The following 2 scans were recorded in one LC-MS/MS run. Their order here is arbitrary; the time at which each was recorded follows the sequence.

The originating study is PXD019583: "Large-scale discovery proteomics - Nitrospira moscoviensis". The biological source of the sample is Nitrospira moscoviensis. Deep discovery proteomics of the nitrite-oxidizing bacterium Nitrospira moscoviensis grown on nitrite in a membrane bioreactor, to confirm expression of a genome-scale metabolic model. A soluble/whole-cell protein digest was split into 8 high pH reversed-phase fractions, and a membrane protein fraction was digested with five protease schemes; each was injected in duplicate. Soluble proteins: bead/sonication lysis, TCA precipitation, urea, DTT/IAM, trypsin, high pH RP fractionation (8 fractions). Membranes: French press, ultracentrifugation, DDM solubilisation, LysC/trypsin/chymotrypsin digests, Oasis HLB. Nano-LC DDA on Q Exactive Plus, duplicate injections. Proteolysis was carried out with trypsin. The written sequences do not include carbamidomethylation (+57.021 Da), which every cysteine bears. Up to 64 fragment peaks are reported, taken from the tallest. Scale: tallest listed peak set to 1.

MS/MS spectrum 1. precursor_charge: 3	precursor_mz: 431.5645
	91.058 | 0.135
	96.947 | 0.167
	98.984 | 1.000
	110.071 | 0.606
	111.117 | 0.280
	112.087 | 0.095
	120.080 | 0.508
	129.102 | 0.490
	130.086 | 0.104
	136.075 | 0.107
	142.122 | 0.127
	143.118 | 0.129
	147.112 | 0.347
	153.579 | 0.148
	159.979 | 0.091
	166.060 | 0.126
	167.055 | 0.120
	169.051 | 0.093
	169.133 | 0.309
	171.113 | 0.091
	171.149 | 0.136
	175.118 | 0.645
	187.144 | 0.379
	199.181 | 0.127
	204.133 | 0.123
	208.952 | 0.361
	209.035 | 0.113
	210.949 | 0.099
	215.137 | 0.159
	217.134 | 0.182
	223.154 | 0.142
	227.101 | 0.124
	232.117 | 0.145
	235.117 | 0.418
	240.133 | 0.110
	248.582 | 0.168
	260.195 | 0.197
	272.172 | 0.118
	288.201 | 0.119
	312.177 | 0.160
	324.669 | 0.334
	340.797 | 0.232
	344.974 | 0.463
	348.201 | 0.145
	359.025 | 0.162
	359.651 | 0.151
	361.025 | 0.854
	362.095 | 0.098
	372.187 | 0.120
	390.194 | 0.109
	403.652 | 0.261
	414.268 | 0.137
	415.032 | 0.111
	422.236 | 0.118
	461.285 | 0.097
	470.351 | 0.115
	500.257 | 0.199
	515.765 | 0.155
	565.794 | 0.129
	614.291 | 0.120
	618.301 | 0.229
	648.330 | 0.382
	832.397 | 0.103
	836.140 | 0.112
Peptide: PHILFANSTHR
Estimated probability: 0.99
Identified fragments:
	91.058 | 0.135 [unknown]
	96.947 | 0.167 [unknown]
	98.984 | 1.000 [unknown]
	110.071 | 0.606 [immonium H]
	111.117 | 0.280 [unknown]
	112.087 | 0.095 [immonium R-NH3]
	120.080 | 0.508 [immonium F]
	129.102 | 0.490 [unknown]
	130.086 | 0.104 [unknown]
	136.075 | 0.107 [unknown]
	142.122 | 0.127 [unknown]
	143.118 | 0.129 [unknown]
	147.112 | 0.347 [unknown]
	153.579 | 0.148 [unknown]
	159.979 | 0.091 [unknown]
	166.060 | 0.126 [unknown]
	167.055 | 0.120 [unknown]
	169.051 | 0.093 [unknown]
	169.133 | 0.309 [unknown]
	171.113 | 0.091 [unknown]
	171.149 | 0.136 [unknown]
	175.118 | 0.645 [y1+]
	187.144 | 0.379 [unknown]
	199.181 | 0.127 [unknown]
	204.133 | 0.123 [unknown]
	208.952 | 0.361 [unknown]
	209.035 | 0.113 [unknown]
	210.949 | 0.099 [unknown]
	215.137 | 0.159 [unknown]
	217.134 | 0.182 [unknown]
	223.154 | 0.142 [unknown]
	227.101 | 0.124 [unknown]
	232.117 | 0.145 [unknown]
	235.117 | 0.418 [b2+]
	240.133 | 0.110 [unknown]
	248.582 | 0.168 [unknown]
	260.195 | 0.197 [unknown]
	272.172 | 0.118 [unknown]
	288.201 | 0.119 [unknown]
	312.177 | 0.160 [y2+]
	324.669 | 0.334 [unknown]
	340.797 | 0.232 [unknown]
	344.974 | 0.463 [unknown]
	348.201 | 0.145 [b3+]
	359.025 | 0.162 [unknown]
	359.651 | 0.151 [unknown]
	361.025 | 0.854 [unknown]
	362.095 | 0.098 [unknown]
	372.187 | 0.120 [unknown]
	390.194 | 0.109 [unknown]
	403.652 | 0.261 [unknown]
	414.268 | 0.137 [unknown]
	415.032 | 0.111 [unknown]
	422.236 | 0.118 [unknown]
	461.285 | 0.097 [b4+]
	470.351 | 0.115 [unknown]
	500.257 | 0.199 [y4+]
	515.765 | 0.155 [unknown]
	565.794 | 0.129 [unknown]
	614.291 | 0.120 [y5+]
	618.301 | 0.229 [unknown]
	648.330 | 0.382 [unknown]
	832.397 | 0.103 [y7+]
	836.140 | 0.112 [unknown]
RT: 22.8 min

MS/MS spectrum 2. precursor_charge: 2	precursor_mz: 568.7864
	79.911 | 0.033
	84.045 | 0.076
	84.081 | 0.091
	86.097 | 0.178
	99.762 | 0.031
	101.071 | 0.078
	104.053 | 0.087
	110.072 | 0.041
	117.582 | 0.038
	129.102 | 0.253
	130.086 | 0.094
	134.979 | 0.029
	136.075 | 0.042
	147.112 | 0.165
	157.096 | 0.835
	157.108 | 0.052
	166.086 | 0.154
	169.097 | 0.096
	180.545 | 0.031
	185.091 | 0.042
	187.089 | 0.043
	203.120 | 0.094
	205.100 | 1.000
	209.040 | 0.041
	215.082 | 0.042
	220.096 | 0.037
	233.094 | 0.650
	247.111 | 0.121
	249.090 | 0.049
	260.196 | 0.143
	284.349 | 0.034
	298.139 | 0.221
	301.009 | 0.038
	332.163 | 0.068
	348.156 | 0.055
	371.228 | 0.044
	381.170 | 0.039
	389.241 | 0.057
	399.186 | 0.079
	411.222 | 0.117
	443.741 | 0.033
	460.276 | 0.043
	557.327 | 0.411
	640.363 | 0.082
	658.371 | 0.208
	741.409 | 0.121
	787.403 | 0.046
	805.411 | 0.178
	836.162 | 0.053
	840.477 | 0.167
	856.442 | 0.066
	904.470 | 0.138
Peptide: TMVM[Oxidation]TPAELK
Estimated probability: 0.99
Identified fragments:
	79.911 | 0.033 [unknown]
	84.045 | 0.076 [immonium E-H2O]
	84.081 | 0.091 [immonium K-NH3]
	86.097 | 0.178 [immonium L/I]
	99.762 | 0.031 [unknown]
	101.071 | 0.078 [unknown]
	104.053 | 0.087 [immonium M]
	110.072 | 0.041 [unknown]
	117.582 | 0.038 [unknown]
	129.102 | 0.253 [y1-H2O+]
	130.086 | 0.094 [y1-NH3+]
	134.979 | 0.029 [unknown]
	136.075 | 0.042 [unknown]
	147.112 | 0.165 [y1+]
	157.096 | 0.835 [unknown]
	157.108 | 0.052 [unknown]
	166.086 | 0.154 [unknown]
	169.097 | 0.096 [internal PA]
	180.545 | 0.031 [unknown]
	185.091 | 0.042 [unknown]
	187.089 | 0.043 [unknown]
	203.120 | 0.094 [unknown]
	205.100 | 1.000 [a2+]
	209.040 | 0.041 [unknown]
	215.082 | 0.042 [b2-H2O+]
	220.096 | 0.037 [unknown]
	233.094 | 0.650 [b2+]
	247.111 | 0.121 [internal VM[Oxidation]]
	249.090 | 0.049 [internal M[Oxidation]T]
	260.196 | 0.143 [y2+]
	284.349 | 0.034 [unknown]
	298.139 | 0.221 [internal PAE]
	301.009 | 0.038 [unknown]
	332.163 | 0.068 [b3+]
	348.156 | 0.055 [internal VM[Oxidation]T]
	371.228 | 0.044 [y3-H2O+]
	381.170 | 0.039 [unknown]
	389.241 | 0.057 [y3+]
	399.186 | 0.079 [internal TPAE]
	411.222 | 0.117 [internal PAEL]
	443.741 | 0.033 [y8-H2O++]
	460.276 | 0.043 [y4+]
	557.327 | 0.411 [y5+]
	640.363 | 0.082 [y6-H2O+]
	658.371 | 0.208 [y6+]
	741.409 | 0.121 [y7-CH4SO+]
	787.403 | 0.046 [y7-H2O+]
	805.411 | 0.178 [y7+]
	836.162 | 0.053 [unknown]
	840.477 | 0.167 [y8-CH4SO+]
	856.442 | 0.066 [unknown]
	904.470 | 0.138 [y8+]
RT: 36.8 min